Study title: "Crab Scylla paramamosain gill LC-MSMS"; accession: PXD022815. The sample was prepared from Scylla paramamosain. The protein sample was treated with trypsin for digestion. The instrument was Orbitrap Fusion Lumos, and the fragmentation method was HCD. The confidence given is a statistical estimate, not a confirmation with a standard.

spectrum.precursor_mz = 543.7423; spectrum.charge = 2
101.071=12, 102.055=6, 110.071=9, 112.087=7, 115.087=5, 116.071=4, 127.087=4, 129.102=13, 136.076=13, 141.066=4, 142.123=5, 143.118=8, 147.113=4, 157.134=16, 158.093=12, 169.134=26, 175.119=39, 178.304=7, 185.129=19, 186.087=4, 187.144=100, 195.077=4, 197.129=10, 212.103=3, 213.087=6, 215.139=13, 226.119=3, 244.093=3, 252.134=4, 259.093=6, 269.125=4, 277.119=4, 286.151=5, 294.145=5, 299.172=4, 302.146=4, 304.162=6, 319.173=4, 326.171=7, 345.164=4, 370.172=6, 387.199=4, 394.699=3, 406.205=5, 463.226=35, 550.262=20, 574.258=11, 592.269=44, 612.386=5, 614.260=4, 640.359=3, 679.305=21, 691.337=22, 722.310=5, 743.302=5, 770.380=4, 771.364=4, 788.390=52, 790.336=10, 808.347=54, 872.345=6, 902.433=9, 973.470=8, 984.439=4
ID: TLEEYM[+15.9949]ER
Match probability: 0.99
Modifications: oxidation on M6; Calculated mass: 1085.4699 Da; Precursor error: +0.1 ppm; Bond coverage: 5 of 7; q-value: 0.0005; Species: Scylla paramamosain
Annotation: 175.119 y1 +R, 304.162 y2 +E, 614.260 y4 +YM[+15.9949], 743.302 y5 +E, 872.345 y6 +E, 215.139 b2 +TL, 158.093 y1-NH3, 286.151 y2-H2O, 387.199 y3-CH4SO, 550.262 y4-CH4SO, 679.305 y5-CH4SO, 808.347 y6-CH4SO, 197.129 b2-H2O, 326.171 b3-H2O, 187.144 a2, 102.055 E immonium, 112.087 R-NH3 immonium, 136.076 Y immonium